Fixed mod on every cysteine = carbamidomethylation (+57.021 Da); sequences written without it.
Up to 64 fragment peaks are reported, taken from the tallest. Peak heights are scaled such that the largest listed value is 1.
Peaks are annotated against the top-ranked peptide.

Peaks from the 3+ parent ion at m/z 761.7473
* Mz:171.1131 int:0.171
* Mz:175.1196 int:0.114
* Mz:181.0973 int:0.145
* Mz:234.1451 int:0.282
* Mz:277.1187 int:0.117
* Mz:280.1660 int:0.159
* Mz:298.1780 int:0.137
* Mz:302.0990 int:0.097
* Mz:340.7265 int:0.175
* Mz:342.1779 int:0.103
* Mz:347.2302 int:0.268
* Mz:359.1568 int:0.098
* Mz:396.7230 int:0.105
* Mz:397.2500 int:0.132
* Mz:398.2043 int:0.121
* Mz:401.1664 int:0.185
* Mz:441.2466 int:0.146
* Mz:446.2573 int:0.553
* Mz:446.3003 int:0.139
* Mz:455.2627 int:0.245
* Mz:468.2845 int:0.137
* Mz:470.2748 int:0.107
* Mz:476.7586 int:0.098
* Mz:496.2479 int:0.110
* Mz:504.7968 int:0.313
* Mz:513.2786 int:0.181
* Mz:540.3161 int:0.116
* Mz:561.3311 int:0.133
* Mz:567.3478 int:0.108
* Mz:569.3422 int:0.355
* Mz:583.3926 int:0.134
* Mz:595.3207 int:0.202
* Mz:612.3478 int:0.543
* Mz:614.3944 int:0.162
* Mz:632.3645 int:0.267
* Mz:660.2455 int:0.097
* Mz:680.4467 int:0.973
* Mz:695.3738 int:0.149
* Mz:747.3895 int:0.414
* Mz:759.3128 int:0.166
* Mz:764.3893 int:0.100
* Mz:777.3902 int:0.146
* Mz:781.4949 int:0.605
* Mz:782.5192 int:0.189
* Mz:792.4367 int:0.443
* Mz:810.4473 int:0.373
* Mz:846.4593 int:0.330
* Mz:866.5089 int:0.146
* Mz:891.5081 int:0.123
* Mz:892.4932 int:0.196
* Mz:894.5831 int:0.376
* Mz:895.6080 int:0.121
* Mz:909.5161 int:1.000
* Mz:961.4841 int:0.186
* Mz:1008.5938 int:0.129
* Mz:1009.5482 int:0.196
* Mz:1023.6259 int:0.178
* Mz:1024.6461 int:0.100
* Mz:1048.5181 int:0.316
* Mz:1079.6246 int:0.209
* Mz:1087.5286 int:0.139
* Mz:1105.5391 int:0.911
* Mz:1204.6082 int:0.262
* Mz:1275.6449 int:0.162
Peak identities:
- y2, 234.1451
- y3, 347.2302
- y4, 446.3003
- y5, 561.3311
- y6, 632.3645
- y7, 747.3895
- y8, 846.4593
- y9, 961.4841
- y10, 1048.5181
- y11, 1105.5391
- y12, 1204.6082
- y13, 1275.6449
- b4, 513.2786
- b5, 612.3478
- b7, 810.4473
- b8, 909.5161
- b8^2, 455.2627
- b9, 1008.5938
- b9^2, 504.7968
- b10, 1079.6246
- b10^2, 540.3161
- y11-H2O, 1087.5286
- b4-NH3, 496.2479
- b5-NH3, 595.3207
- b7-H2O, 792.4367
- b7-H2O^2, 396.7230
- b8-H2O, 891.5081
- b8-NH3, 892.4932
- b8-H2O^2, 446.2573
- int VA, 171.1131
- int VPT-H2O, 280.1660
- int VPT, 298.1780
- int DAD, 302.0990
- int QNV, 342.1779
- int VGSD, 359.1568
- int DVDA, 401.1664
- int QNVV, 441.2466
- int PTVVA, 468.2845
- int PTVVAV, 567.3478
Rank 1: (carb)-KQNVVPTVVAVGSDVDADVLSK
Confidence: 90%
Alternatives: none found
Modified residues: carbamylation on the N-terminus | Formula: C98H167N27O35 | Precursor mass error: +3.6 ppm | Cleavages seen: 16 of 21 | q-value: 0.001 | Order not fixed by the main ion series: K1-V4, P6-T7, S21-K22

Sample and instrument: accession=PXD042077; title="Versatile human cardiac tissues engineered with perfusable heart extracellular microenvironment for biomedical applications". The sample originates from Sus scrofa domesticus. Sample details: material: decellularized heart extracellular matrix hydrogel. Proteolysis: trypsin. Recorded with HCD fragmentation (instrument: Q Exactive HF).